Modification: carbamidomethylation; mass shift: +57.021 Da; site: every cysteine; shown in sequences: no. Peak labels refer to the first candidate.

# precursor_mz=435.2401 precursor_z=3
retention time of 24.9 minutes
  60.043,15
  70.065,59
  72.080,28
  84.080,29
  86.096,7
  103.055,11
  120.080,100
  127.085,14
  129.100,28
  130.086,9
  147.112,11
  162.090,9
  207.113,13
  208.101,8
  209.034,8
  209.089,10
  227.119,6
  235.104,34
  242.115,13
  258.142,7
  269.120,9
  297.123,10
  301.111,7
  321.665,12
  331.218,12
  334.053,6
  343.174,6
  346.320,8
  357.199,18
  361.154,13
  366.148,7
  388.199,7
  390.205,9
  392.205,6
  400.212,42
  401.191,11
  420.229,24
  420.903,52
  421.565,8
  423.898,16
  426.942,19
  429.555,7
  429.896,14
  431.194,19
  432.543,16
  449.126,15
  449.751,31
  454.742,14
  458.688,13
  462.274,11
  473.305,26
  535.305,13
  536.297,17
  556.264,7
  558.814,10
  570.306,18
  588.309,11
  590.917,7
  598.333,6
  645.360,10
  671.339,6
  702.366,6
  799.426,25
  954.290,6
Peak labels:
- 70.065: immonium P
- 72.080: immonium V
- 84.080: immonium K-17
- 120.080: immonium F
- 129.100: y1-18
- 130.086: y1-17
- 147.112: y1
- 207.113: a2
- 235.104: b2
- 321.665: b6-17^2+
- 343.174: y7-17^2+
- 388.199: b3-18
- 400.212: y8^2+
- 429.555: prec-17^3+
- 449.751: y9^2+
- 473.305: y4
- 535.305: y10^2+
- 570.306: b11-18^2+
- 645.360: y6
- 702.366: y7
- 799.426: y8
Shortlist:
1. FSK[+43.0058]VPGGDKPTK	0.90
Calculated monoisotopic mass: 1302.6932 Da; Error: +4.0 ppm; Backbone bonds with an ion: 7 of 11; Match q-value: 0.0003; Protein match: Large ribosomal subunit protein eL42 (rpl44E, I3R2C4); Protein positions: 53-64; Taxon: Haloferax mediterranei; Order not fixed by the main ion series: F1-S2, G7-D8, K9-T11

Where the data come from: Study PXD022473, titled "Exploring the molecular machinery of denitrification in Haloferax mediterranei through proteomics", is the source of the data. Sample organism: Haloferax mediterranei ATCC 33500. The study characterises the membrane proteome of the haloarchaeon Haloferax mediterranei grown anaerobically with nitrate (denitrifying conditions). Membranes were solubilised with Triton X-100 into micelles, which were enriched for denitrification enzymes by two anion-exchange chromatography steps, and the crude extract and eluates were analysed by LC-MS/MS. Sample conditions: strain: R-4 (ATCC 33500); material: membrane fraction (detergent micelles); genotype: wild type; treatment: anaerobic with 50 mM nitrate (denitrifying); time: 6 days anaerobic incubation; medium: 20% salt water with 0.5% yeast extract; extract: Triton X-100 solubilised membrane proteins; method: reversed-phase peptide LC, positive ESI QTOF, Auto MS/MS. Protease: trypsin. Acquired with CID fragmentation.